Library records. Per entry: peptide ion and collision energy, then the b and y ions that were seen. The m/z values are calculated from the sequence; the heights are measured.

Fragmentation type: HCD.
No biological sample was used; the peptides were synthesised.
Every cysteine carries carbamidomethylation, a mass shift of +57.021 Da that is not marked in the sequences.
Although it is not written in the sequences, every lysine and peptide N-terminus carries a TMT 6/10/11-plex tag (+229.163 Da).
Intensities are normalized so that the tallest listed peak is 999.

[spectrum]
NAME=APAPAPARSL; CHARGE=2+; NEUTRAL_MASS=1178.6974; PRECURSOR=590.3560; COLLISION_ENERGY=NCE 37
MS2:
132.102 = 10 [y_1],
219.134 = 40 [y_2],
272.166 = 10 [y_5++],
301.207 = 929 [b_1],
356.211 = 50 [y_7++],
375.235 = 20 [y_3],
391.730 = 10 [y_8++],
398.260 = 40 [b_2],
440.256 = 20 [y_9++],
469.297 = 210 [b_3],
481.293 = 160 [b_8++],
524.809 = 40 [b_9++],
543.325 = 100 [y_5],
566.350 = 20 [b_4],
614.362 = 20 [y_6],
637.387 = 380 [b_5],
711.415 = 210 [y_7],
782.452 = 70 [y_8],
805.477 = 50 [b_7],
879.505 = 999 [y_9]

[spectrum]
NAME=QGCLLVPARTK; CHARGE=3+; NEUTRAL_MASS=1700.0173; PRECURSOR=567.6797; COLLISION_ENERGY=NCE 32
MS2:
317.216 = 40 [y_3++],
358.229 = 330 [b_1],
376.276 = 250 [y_1],
415.250 = 60 [b_2],
450.795 = 60 [y_6++],
477.323 = 280 [y_2],
507.337 = 60 [y_7++],
563.879 = 70 [y_8++],
575.281 = 260 [b_3],
612.858 = 240 [b_9++],
633.424 = 20 [y_3],
643.894 = 110 [y_9++],
663.382 = 90 [b_10++],
672.405 = 999 [y_10++],
688.365 = 689 [b_4],
704.462 = 20 [y_4],
801.449 = 829 [b_5],
900.517 = 589 [b_6],
1013.667 = 60 [y_7],
1343.803 = 30 [y_10]

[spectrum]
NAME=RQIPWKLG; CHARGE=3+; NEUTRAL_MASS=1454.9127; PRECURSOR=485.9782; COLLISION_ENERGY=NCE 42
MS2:
189.123 = 162 [y_2],
193.639 = 514 [b_1++],
257.669 = 925 [b_2++],
314.211 = 220 [b_3++],
362.737 = 441 [b_4++],
386.271 = 999 [b_1],
415.260 = 59 [y_5++],
455.777 = 147 [b_5++],
514.330 = 338 [b_2],
546.381 = 999 [y_3],
627.414 = 309 [b_3],
634.406 = 88 [b_6++],
724.467 = 44 [b_4],
732.461 = 455 [y_4],
829.513 = 588 [y_5],
910.546 = 220 [b_5],
942.597 = 44 [y_6],
1070.656 = 44 [y_7]

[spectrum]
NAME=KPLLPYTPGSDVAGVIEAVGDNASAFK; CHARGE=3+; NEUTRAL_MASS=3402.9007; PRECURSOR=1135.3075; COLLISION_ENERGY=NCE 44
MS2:
294.218 = 80 [b_1++],
342.744 = 40 [b_2++],
376.276 = 350 [y_1],
399.286 = 300 [b_3++],
455.828 = 539 [b_4++],
504.355 = 90 [b_5++],
523.344 = 290 [y_2],
585.886 = 220 [b_6++],
587.428 = 999 [b_1],
594.381 = 180 [y_3],
636.410 = 180 [b_7++],
681.413 = 210 [y_4],
684.481 = 90 [b_2],
713.447 = 20 [b_9++],
752.450 = 80 [y_5],
756.963 = 10 [b_10++],
797.565 = 420 [b_3],
814.477 = 130 [b_11++],
864.011 = 30 [b_12++],
866.493 = 140 [y_6],
899.529 = 20 [b_13++],
910.649 = 609 [b_4],
928.040 = 20 [b_14++],
981.520 = 40 [y_7],
1007.702 = 20 [b_5],
1038.542 = 170 [y_8],
1137.610 = 60 [y_9],
1170.765 = 130 [b_6],
1208.647 = 40 [y_10],
1271.813 = 130 [b_7],
1337.690 = 30 [y_11],
1450.774 = 10 [y_12]

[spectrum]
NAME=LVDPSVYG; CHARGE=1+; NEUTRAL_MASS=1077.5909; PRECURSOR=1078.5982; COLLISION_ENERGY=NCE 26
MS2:
343.254 = 70 [b_1],
442.323 = 120 [b_2],
522.256 = 30 [y_5],
557.350 = 999 [b_3],
654.402 = 20 [b_4],
741.434 = 70 [b_5],
840.503 = 220 [b_6],
1003.566 = 140 [b_7]

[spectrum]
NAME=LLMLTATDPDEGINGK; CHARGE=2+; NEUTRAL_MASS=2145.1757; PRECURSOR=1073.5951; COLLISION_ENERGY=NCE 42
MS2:
343.254 = 999 [b_1],
376.276 = 240 [y_1],
433.297 = 280 [y_2],
456.338 = 889 [b_2],
547.340 = 300 [y_3],
587.379 = 759 [b_3],
660.424 = 30 [y_4],
700.463 = 230 [b_4],
717.446 = 170 [y_5],
801.511 = 160 [b_5],
846.488 = 160 [y_6],
872.548 = 60 [b_6],
973.595 = 20 [b_7],
1058.568 = 250 [y_8],
1088.622 = 100 [b_8]

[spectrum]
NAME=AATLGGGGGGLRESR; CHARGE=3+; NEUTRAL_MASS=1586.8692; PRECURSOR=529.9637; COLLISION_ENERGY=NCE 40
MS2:
175.119 = 310 [y_1],
262.151 = 829 [y_2],
274.151 = 20 [y_4++],
301.207 = 270 [b_1],
330.693 = 10 [y_5++],
359.204 = 30 [y_6++],
372.244 = 410 [b_2],
387.714 = 30 [y_7++],
391.194 = 160 [y_3],
416.225 = 30 [y_8++],
444.736 = 50 [y_9++],
473.292 = 999 [b_3],
501.757 = 150 [y_11++],
547.295 = 10 [y_4],
558.299 = 130 [y_12++],
586.376 = 180 [b_4],
599.349 = 130 [b_12++],
608.823 = 160 [y_13++],
643.398 = 160 [b_5],
644.342 = 230 [y_14++],
663.870 = 120 [b_13++],
707.386 = 120 [b_14++],
774.422 = 10 [y_7],
831.443 = 10 [y_8],
888.465 = 20 [y_9],
945.486 = 40 [y_10],
1002.508 = 130 [y_11],
1041.589 = 20 [b_11],
1115.592 = 30 [y_12],
1216.639 = 10 [y_13]

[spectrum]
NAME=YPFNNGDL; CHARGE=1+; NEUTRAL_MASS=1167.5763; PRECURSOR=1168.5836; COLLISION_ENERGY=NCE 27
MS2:
393.234 = 829 [b_1],
490.286 = 60 [b_2],
532.236 = 50 [y_5],
637.355 = 170 [b_3],
751.398 = 180 [b_4],
776.357 = 999 [y_7],
865.441 = 180 [b_5],
922.462 = 70 [b_6],
1037.489 = 400 [b_7]

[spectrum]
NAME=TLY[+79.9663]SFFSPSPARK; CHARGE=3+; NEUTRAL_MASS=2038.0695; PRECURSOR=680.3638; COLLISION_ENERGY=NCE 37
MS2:
331.218 = 380 [b_1],
350.737 = 350 [y_4++],
376.276 = 999 [y_1],
442.779 = 979 [y_6++],
444.302 = 270 [b_2],
486.295 = 959 [y_7++],
559.830 = 390 [y_8++],
633.364 = 160 [y_9++],
676.880 = 290 [y_10++],
687.332 = 150 [b_3],
700.467 = 130 [y_4],
774.364 = 290 [b_4],
787.499 = 90 [y_5],
798.395 = 290 [y_11++],
832.408 = 230 [b_12++],
854.937 = 320 [y_12++],
884.552 = 360 [y_6],
921.432 = 509 [b_5],
971.584 = 190 [y_7],
1068.500 = 220 [b_6],
1118.652 = 90 [y_8],
1155.532 = 110 [b_7],
1352.752 = 70 [y_10]

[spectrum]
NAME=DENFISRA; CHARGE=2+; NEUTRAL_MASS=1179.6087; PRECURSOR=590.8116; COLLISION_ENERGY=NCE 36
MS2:
246.156 = 50 [y_2],
333.188 = 80 [y_3],
345.197 = 240 [b_1],
474.240 = 210 [b_2],
546.288 = 230 [b_7++],
588.283 = 809 [b_3],
593.341 = 70 [y_5],
735.351 = 999 [b_4],
836.426 = 460 [y_7],
848.435 = 310 [b_5],
935.467 = 180 [b_6]

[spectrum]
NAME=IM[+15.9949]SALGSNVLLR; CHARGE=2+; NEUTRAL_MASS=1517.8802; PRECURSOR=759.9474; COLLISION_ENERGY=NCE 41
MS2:
175.119 = 999 [y_1],
288.203 = 100 [y_2],
343.254 = 859 [b_1],
401.287 = 70 [y_3],
490.290 = 50 [b_2],
500.355 = 70 [y_4],
577.322 = 50 [b_3],
614.398 = 120 [y_5],
648.359 = 140 [b_4],
701.430 = 50 [y_6],
758.452 = 210 [y_7],
761.443 = 70 [b_5],
818.464 = 50 [b_6],
871.536 = 130 [y_8],
905.496 = 40 [b_7],
942.573 = 330 [y_9],
1019.539 = 130 [b_8],
1029.605 = 300 [y_10],
1118.608 = 30 [b_9]

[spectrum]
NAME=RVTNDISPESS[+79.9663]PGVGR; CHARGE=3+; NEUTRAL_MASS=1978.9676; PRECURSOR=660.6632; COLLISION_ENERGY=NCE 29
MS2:
175.119 = 120 [y_1],
232.140 = 140 [y_2],
331.209 = 40 [y_3],
408.232 = 999 [b_5++],
464.774 = 270 [b_6++],
483.208 = 170 [y_9++],
485.283 = 909 [y_5],
508.290 = 430 [b_7++],
526.724 = 50 [y_10++],
556.817 = 20 [b_8++],
621.338 = 260 [b_9++],
664.854 = 30 [b_10++],
739.313 = 50 [y_7],
815.457 = 60 [b_5],
825.390 = 30 [b_13++],
928.541 = 40 [b_6],
965.409 = 90 [y_9],
1015.573 = 100 [b_7],
1052.441 = 40 [y_10],
1165.525 = 30 [y_11]

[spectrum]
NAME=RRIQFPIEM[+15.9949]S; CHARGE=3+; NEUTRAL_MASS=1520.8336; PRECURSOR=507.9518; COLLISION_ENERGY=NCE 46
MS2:
106.050 = 276 [y_1],
253.085 = 85 [y_2],
271.690 = 276 [b_2++],
328.232 = 234 [b_3++],
386.271 = 128 [b_1],
392.261 = 659 [b_4++],
465.795 = 553 [b_5++],
514.322 = 999 [b_6++],
542.372 = 85 [b_2],
570.864 = 298 [b_7++],
635.385 = 128 [b_8++],
655.456 = 64 [b_3],
783.515 = 106 [b_4],
1027.636 = 64 [b_6]

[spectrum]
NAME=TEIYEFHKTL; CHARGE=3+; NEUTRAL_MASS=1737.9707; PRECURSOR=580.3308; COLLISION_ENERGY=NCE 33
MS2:
132.102 = 20 [y_1],
233.150 = 40 [y_2],
331.218 = 40 [b_1],
364.237 = 539 [y_4++],
437.771 = 490 [y_5++],
460.260 = 230 [b_2],
502.292 = 20 [y_6++],
573.345 = 549 [b_3],
575.293 = 440 [b_7++],
583.824 = 80 [y_7++],
590.407 = 999 [y_3],
640.366 = 40 [y_8++],
727.466 = 460 [y_4],
736.408 = 370 [b_4],
753.922 = 30 [b_8++],
865.450 = 949 [b_5],
874.535 = 130 [y_5],
1003.577 = 80 [y_6],
1012.519 = 549 [b_6],
1166.641 = 20 [y_7]